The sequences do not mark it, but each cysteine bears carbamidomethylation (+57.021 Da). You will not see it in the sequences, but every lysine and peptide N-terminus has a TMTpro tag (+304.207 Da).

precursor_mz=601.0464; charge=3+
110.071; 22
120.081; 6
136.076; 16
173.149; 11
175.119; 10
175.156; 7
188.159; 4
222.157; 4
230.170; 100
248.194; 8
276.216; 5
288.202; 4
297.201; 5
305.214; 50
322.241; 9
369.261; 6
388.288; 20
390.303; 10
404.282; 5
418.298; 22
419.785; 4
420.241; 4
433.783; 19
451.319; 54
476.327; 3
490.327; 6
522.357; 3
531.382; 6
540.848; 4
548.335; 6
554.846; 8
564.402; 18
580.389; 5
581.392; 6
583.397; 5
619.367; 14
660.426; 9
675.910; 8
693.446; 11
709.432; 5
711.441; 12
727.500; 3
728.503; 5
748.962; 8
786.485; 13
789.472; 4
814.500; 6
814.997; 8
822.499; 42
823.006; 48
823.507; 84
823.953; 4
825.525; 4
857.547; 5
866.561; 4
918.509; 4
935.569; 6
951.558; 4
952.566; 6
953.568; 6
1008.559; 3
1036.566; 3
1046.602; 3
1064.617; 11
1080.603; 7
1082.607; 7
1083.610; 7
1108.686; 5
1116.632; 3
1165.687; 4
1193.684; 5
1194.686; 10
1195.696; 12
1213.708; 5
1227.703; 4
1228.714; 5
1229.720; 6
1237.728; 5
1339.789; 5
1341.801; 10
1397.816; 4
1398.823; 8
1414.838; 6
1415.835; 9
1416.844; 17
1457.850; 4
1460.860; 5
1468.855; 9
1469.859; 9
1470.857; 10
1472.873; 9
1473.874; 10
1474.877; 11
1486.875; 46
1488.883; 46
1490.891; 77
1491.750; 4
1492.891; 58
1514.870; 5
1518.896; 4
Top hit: KEIEELK (tentative); alternatively KELEELK (tentative); alternatively KELEEIK (doubtful)
Annotation (first sequence): 305.214 (tag ion); 369.261 (b1++); 433.783 (b2++); 451.319 (y1); 490.327 (b3++); 554.846 (b4++); 564.402 (y2); 619.367 (b5++); 675.910 (b6++); 693.446 (y3); 866.561 (b2); 935.569 (y5); 1046.602 (y6-H2O); 1064.617 (y6); 1108.686 (b4); 1237.728 (b5)

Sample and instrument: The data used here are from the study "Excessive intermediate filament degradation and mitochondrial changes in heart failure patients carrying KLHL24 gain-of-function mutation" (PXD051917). This one is from Homo sapiens. The proteins underwent trypsin digestion. Instrument = Orbitrap Exploris 480; fragmentation = HCD.